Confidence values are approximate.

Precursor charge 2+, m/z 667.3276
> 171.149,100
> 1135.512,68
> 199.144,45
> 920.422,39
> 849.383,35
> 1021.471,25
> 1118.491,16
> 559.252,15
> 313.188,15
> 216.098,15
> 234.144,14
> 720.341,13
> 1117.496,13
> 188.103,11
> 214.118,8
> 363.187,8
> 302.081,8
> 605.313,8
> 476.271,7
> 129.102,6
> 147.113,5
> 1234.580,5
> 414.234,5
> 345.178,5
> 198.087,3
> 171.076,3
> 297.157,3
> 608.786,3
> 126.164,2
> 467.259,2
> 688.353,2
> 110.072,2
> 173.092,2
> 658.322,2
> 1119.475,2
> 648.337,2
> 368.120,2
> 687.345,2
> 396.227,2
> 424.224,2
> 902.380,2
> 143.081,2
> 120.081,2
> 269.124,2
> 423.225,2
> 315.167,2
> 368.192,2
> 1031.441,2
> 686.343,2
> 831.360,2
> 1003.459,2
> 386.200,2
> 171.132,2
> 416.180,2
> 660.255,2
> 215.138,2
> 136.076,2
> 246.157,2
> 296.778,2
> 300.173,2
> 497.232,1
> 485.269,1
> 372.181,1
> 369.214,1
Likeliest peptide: VVNTAEDELESK (99%)
Mods: none
Elemental formula: C55H92N14O24
Monoisotopic mass: 1332.6409 Da
Precursor mass error: -0.2 ppm
Intensity explained: 89%
Order not fixed by the main ion series: none
Ion assignments: y1 147.113 | y2 234.144 | y3 363.187 | y4 476.271 | y5 605.313 | y6 720.341 | y7 849.383 | y8 920.422 | y9 1021.471 | y10 1135.512 | y11 1234.580 | b2 199.144 | b3 313.188 | b4 414.234 | b5 485.269 | y1-H2O 129.102 | y3-H2O 345.178 | y9-H2O 1003.459 | y10-H2O 1117.496 | y10-NH3 1118.491 | y10-H2O++ 559.252 | y11-H2O++ 608.786 | b4-H2O 396.227 | b5-H2O 467.259 | a2 171.149 | parent-H2O++ 658.322 | int(TA) 173.092 | int(NT-CO) 188.103 | int(NT-H2O) 198.087 | int(VN) 214.118 | int(NT) 216.098 | int(VNT-H2O) 297.157 | int(VNT) 315.167 | int(VNTA) 386.200 | int(NTAE) 416.180

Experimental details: The sample was sourced from Arabidopsis thaliana. Recorded for this sample: strain: Columbia-0; genotype: wild type. The digestion used trypsin. Fragmentation was carried out by HCD, with Q Exactive HF as the instrument.